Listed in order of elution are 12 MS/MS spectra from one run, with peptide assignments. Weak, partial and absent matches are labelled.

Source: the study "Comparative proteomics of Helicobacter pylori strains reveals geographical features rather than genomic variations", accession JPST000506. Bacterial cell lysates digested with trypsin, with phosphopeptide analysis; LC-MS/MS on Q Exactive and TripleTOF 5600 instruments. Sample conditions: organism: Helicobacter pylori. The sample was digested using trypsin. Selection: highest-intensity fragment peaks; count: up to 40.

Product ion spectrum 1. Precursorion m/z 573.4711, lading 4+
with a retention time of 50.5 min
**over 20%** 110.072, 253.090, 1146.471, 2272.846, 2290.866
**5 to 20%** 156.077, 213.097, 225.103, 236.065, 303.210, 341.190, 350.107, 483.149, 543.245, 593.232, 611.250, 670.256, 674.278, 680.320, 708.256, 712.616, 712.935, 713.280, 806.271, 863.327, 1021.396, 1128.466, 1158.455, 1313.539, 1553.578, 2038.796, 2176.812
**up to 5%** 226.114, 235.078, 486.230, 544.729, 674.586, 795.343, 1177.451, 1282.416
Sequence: DHDDKDHDHHDEDHSDK[Carbamidomethyl]H, 0.35; else DHDDKDHDHHDEDH[Carbamidomethyl]SDKH, 0.25; else DHDDKDHDHHDEDHSDKH[Carbamidomethyl], 0.05
Positional isomers that this scan does not fully resolve.
Marked peaks (first sequence):
mz,ion
156.077,y1
341.190,y2
543.245,y4
680.320,y5
795.343,y6
1313.539,y10
2038.796,y16
253.090,b2
483.149,b4
611.250,b5
863.327,b7
712.616,b17+++
1021.396,y8-H2O
1158.455,y9-H2O
350.107,b3-H2O
593.232,b5-H2O
708.256,b6-H2O
225.103,a2
110.072,imm H

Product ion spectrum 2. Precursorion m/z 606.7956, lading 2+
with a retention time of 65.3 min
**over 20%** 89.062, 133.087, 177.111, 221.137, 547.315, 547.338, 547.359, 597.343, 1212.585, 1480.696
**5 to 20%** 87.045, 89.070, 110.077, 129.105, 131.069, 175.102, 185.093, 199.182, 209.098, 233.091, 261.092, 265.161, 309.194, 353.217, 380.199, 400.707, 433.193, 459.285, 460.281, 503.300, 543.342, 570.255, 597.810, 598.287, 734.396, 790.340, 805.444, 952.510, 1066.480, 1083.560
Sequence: EMFAHHGK[Carbamidomethyl]AK, 0.60; else EMFAHH[Carbamidomethyl]GKAK, 0.10
Positional isomers that this scan does not fully resolve.
Marked peaks (first sequence):
mz,ion
460.281,y4
597.343,y5
734.396,y6
805.444,y7
952.510,y8
1083.560,y9
261.092,b2
1066.480,b9
233.091,a2
598.287,p-NH3++
1212.585,p

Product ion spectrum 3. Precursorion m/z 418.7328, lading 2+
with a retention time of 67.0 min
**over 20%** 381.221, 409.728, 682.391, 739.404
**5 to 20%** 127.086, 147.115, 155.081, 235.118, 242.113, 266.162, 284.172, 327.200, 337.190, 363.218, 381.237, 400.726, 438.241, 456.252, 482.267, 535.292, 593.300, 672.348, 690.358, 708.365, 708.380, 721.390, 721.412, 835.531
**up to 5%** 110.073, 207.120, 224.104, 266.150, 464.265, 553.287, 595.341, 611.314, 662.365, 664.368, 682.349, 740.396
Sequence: PGSITPHK, 0.99
Molecular formula: C37H61N11O11
Calculated monoisotopic mass: 835.4552 Da
Protein: Elongation factor Tu (tuf, P56003)
Species: Helicobacter pylori
Marked peaks:
mz,ion
147.115,y1
284.172,y2
381.221,y3
482.267,y4
682.391,y6
739.404,y7
155.081,b2
242.113,b3
456.252,b5
690.358,b7
266.162,y2-H2O
464.265,y4-H2O
664.368,y6-H2O
721.390,y7-H2O
224.104,b3-H2O
337.190,b4-H2O
438.241,b5-H2O
535.292,b6-H2O
672.348,b7-H2O
127.086,a2
662.365,a7
409.728,p-H2O++
235.118,PH internal
110.073,imm H

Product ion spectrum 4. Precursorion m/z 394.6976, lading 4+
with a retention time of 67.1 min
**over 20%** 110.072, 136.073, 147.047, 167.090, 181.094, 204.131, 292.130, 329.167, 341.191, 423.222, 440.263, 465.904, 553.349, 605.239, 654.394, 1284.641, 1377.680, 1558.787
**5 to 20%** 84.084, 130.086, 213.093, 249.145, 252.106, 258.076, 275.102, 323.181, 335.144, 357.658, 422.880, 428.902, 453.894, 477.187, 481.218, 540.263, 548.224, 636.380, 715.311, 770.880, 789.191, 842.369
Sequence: YQGGHNAGHTIVH[Carbamidomethyl]K, 0.25; else YQGGHNAGHTIVHK[Carbamidomethyl], 0.15
Positional isomers that this scan does not fully resolve.
Marked peaks (first sequence):
mz,ion
341.191,y2
440.263,y3
553.349,y4
654.394,y5
1284.641,y12
292.130,b2
130.086,y1-NH3
323.181,y2-H2O
636.380,y5-H2O
275.102,b2-NH3
110.072,imm H
136.073,imm Y

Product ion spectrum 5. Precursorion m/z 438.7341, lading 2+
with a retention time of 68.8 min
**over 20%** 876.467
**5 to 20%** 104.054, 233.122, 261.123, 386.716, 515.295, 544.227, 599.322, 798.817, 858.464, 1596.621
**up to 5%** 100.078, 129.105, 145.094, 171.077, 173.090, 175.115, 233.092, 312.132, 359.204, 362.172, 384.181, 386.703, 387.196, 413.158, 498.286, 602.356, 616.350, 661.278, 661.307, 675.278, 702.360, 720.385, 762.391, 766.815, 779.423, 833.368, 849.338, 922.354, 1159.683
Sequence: PYTPSRR, 0.85
Molecular formula: C38H61N13O11
Calculated monoisotopic mass: 875.4613 Da
Protein: Large ribosomal subunit protein uL2 (rplB, P56030)
Species: Helicobacter pylori
Marked peaks:
mz,ion
515.295,y4
616.350,y5
779.423,y6
261.123,b2
362.172,b3
702.360,b6
498.286,y4-NH3
599.322,y5-NH3
762.391,y6-NH3
876.467,p

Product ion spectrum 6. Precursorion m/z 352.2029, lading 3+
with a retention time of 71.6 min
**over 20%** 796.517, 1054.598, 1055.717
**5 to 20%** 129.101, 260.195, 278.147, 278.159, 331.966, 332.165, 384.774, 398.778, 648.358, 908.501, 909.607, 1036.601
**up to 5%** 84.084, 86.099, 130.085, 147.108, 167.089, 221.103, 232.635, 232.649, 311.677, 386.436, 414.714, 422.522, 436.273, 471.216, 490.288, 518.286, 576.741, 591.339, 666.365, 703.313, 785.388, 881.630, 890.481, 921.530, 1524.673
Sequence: RLH[Carbamidomethyl]TTIEK, 0.30; else [Carbamidomethyl]-RLHTTIEK, 0.05
Positional isomers that this scan does not fully resolve.
Marked peaks (first sequence):
mz,ion
490.288,y4
591.339,y5
232.635,b3++
666.365,b5
908.501,b7
129.101,y1-H2O
130.085,y1-NH3
648.358,b5-H2O
890.481,b7-H2O
436.273,a3
1054.598,p
86.099,imm L/I

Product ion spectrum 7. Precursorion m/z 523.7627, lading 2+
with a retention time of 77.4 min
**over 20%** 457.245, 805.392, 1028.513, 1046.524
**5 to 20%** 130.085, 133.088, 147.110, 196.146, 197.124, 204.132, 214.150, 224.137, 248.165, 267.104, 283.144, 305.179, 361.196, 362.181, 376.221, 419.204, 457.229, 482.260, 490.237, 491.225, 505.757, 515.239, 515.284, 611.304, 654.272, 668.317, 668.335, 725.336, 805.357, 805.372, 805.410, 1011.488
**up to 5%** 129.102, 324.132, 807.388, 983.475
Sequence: QLHEYATK[Carbamidomethyl], 0.15; else QLH[Carbamidomethyl]EYATK, 0.15; else QLHE[Carbamidomethyl]YATK, 0.10
Positional isomers that this scan does not fully resolve.
Marked peaks (first sequence):
mz,ion
204.132,y1
305.179,y2
376.221,y3
668.317,y5
805.372,y6
224.137,b2-H2O
361.196,b3-H2O
362.181,b3-NH3
490.237,b4-H2O
491.225,b4-NH3
654.272,b5-NH3
214.150,a2
515.239,p-NH3++
1046.524,p

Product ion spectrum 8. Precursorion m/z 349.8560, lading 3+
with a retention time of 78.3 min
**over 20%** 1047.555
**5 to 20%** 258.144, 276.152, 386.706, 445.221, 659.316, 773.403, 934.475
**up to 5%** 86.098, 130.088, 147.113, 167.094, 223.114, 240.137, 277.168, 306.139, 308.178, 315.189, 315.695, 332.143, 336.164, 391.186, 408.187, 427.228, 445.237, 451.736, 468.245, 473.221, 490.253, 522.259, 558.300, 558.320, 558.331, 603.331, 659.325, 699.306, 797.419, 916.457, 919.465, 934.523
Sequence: LHH[Carbamidomethyl]LVDEK, 0.40; else LH[Carbamidomethyl]HLVDEK, 0.20; else [Carbamidomethyl]-LHHLVDEK, 0.15
Positional isomers that this scan does not fully resolve.
Marked peaks (first sequence):
mz,ion
147.113,y1
276.152,y2
391.186,y3
490.253,y4
603.331,y5
797.419,y6
934.475,y7
445.237,b3
558.320,b4
386.706,b6++
130.088,y1-NH3
258.144,y2-H2O
473.221,y4-NH3
916.457,y7-H2O
427.228,b3-H2O
1047.555,p
86.098,imm L/I

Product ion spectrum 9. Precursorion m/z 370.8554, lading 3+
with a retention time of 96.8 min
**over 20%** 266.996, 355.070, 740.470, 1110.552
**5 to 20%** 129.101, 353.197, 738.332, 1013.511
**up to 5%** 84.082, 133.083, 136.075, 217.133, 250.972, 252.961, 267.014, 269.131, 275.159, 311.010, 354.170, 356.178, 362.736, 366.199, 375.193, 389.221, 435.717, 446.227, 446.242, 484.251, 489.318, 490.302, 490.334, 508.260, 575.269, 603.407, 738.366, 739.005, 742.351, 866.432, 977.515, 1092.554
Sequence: PFKYEGNQK, 0.90
Molecular formula: C51H75N13O15
Calculated monoisotopic mass: 1109.5506 Da
Protein: Cell division protein FtsZ (ftsZ, P56097)
Species: Helicobacter pylori
Marked peaks:
mz,ion
389.221,y3
446.242,y4
575.269,y5
738.332,y6
866.432,y7
1013.511,y8
129.101,y1-H2O
217.133,a2
1110.552,p
84.082,imm K-NH3
136.075,imm Y

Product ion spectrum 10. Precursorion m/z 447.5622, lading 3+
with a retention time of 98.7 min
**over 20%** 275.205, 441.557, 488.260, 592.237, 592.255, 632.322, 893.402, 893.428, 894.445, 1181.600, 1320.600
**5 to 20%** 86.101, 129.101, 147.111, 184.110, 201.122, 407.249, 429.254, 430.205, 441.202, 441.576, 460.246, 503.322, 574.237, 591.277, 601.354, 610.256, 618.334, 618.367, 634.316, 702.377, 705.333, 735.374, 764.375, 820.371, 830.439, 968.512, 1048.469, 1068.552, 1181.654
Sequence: [Carbamidomethyl]-EQHASLDLDKK, 0.40; else EQH[Carbamidomethyl]ASLDLDKK, 0.20; else E[Carbamidomethyl]QHASLDLDKK, 0.05
Positional isomers that this scan does not fully resolve.
Marked peaks (first sequence):
mz,ion
147.111,y1
275.205,y2
503.322,y4
618.334,y5
610.256,b5
129.101,y1-H2O
592.255,b5-H2O
705.333,b6-H2O
820.371,b7-H2O
1048.469,b9-H2O
441.557,p-H2O+++

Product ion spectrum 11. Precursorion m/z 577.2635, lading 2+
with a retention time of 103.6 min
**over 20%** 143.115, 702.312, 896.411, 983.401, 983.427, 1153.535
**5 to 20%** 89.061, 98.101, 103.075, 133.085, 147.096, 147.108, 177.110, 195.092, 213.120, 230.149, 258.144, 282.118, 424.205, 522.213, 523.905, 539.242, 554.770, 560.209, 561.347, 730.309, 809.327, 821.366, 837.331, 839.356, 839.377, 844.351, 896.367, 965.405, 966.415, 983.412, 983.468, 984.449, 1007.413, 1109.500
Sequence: [Carbamidomethyl]-ISGHYDNYK, 0.80
Marked peaks:
mz,ion
539.242,y4
702.312,y5
839.377,y6
896.367,y7
983.427,y8
258.144,b2
730.309,b6
844.351,b7
1007.413,b8
522.213,y4-NH3
821.366,y6-H2O
965.405,y8-H2O
143.115,a1
230.149,a2
282.118,SGH internal

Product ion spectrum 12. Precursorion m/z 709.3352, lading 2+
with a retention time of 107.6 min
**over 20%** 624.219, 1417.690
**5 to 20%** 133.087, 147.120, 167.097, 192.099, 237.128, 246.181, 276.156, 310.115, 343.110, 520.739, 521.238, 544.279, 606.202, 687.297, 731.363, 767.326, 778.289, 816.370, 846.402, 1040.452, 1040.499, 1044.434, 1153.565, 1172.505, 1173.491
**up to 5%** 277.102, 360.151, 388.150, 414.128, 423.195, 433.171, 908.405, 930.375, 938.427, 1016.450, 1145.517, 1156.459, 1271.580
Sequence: YTIH[Carbamidomethyl]DENNQVK, 0.75
Marked peaks:
mz,ion
246.181,y2
731.363,y6
846.402,y7
520.739,y8++
1153.565,y9
687.297,b5
1044.434,b8
1172.505,b9
1271.580,b10
237.128,a2
423.195,IH[Carbamidomethyl]D internal